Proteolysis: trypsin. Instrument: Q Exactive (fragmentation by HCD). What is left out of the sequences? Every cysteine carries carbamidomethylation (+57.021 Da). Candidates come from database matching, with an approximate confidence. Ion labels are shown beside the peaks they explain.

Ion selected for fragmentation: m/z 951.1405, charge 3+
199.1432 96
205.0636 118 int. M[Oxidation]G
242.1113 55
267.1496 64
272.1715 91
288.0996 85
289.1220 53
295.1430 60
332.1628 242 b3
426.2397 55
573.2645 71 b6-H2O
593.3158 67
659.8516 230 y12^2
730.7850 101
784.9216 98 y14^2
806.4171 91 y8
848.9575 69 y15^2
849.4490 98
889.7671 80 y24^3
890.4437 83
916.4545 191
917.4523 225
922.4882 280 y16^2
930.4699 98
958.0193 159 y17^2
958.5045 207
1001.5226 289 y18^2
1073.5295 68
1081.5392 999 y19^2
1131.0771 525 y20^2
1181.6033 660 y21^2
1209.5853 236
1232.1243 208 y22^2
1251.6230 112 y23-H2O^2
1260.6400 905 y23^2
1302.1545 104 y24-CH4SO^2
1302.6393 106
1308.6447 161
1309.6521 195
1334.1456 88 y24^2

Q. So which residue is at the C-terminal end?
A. Arginine [R].

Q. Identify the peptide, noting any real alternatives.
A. ALM[Oxidation]GTTVCSAFQHLGWIRPGLGYGSR - 99%